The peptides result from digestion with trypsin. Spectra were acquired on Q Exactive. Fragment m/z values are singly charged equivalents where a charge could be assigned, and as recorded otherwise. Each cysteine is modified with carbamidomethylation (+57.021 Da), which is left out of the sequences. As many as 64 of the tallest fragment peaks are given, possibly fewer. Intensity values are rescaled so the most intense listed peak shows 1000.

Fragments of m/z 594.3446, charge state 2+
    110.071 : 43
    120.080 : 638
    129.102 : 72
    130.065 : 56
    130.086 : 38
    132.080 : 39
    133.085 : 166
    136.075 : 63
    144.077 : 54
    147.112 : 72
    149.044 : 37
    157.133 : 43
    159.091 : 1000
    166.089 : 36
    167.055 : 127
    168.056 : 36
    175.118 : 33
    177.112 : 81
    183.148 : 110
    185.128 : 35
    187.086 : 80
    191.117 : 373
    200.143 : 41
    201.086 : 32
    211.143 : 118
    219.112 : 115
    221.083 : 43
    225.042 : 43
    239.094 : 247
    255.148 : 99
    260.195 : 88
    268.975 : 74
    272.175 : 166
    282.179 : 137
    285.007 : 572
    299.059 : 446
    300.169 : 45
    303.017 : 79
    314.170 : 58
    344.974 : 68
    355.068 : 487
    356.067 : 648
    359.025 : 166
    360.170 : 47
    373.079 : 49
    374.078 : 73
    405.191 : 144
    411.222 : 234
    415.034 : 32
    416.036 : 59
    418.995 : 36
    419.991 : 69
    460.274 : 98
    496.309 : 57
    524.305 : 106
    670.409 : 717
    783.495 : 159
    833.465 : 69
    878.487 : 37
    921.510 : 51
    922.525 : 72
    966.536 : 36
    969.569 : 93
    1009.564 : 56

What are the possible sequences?
AFWLPLAELK, 99%

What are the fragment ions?
* 159.09 = immonium W
* 670.41 = y6+
* 120.08 = immonium F
* 191.12 = a2+
* 411.22 = internal-PLAE
* 783.50 = y7+
* 405.19 = b3+
* 282.18 = internal-PLA
* 219.11 = b2+
* 524.31 = internal-PLAEL
* 460.27 = y4+
* 969.57 = y8+
* 260.20 = y2+
* 129.10 = y1-H2O+
* 147.11 = y1+
* 314.17 = internal-LAE
* 130.09 = y1-NH3+

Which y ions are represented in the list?
y1, y2, y4, y6, y7 and y8.

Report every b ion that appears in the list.
b2 and b3.